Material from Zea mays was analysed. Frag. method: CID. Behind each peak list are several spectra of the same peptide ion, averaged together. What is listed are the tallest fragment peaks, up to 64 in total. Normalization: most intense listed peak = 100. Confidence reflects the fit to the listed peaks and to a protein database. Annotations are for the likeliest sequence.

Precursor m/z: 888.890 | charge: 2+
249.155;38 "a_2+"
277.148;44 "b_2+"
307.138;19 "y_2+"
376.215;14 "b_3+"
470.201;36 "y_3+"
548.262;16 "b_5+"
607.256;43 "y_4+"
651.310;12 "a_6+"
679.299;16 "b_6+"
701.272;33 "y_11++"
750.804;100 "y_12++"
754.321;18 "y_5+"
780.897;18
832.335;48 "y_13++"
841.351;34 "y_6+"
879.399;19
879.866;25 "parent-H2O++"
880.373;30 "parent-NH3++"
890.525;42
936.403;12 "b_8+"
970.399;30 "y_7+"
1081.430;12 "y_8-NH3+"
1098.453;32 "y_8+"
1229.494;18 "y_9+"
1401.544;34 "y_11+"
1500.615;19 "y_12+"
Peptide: IYVGDMQESFHYC(+57.02)K - almost certain, 99%
Formula: C79H113N19O24S2
Calculated mass: 1775.7647 Da
Matched intensity: 90%
Residues whose order the peaks leave open: G4-D5, C13-K14